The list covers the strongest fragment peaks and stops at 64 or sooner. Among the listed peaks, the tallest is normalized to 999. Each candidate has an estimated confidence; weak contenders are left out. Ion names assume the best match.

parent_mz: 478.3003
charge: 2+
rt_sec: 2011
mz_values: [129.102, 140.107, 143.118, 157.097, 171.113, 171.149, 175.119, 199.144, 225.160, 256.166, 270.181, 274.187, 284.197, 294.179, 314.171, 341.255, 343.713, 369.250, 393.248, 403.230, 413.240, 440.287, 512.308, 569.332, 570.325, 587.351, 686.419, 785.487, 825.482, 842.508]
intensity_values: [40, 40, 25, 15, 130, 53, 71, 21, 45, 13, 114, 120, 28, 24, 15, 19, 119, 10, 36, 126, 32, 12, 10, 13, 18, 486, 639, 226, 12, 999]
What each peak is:
ion	m/z
GV-CO internal	129.10
a2	143.12
GV internal	157.10
b2	171.11
VV-CO internal	171.15
y1	175.12
VV internal	199.14
GVV internal	256.17
b3	270.18
y2	274.19
VK[Propionyl] internal	284.20
y4++	294.18
K[Propionyl]E internal	314.17
a4	341.26
y5++	343.71
b4	369.25
y6++	393.25
y3	403.23
VK[Propionyl]E internal	413.24
GVVK[Propionyl] internal	440.29
VVK[Propionyl]E internal	512.31
y4-NH3	570.33
y4	587.35
y5	686.42
y6	785.49
y7-NH3	825.48
y7	842.51
Top candidate: IGVVK[Propionyl]EVR
Estimated probability: 90%
Formula: C43H78N12O12
Observed mass: 954.586 Da
Order taken from the database: none

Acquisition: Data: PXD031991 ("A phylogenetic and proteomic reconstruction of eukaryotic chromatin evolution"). Nuclei isolation, acid (HCl or H2SO4) histone extraction, TCA precipitation; propionic anhydride derivatization, trypsin digestion, phenyl isocyanate derivatization; EASY-nLC 1000, 50 cm C18, 90 min gradient, Orbitrap Fusion Lumos, positive DDA with CID and HCD. Sample conditions: organism: Acanthamoeba castellanii; extract: acid-extracted histones. Digest: trypsin. Fragmentation by HCD; spectra measured on Orbitrap Fusion Lumos.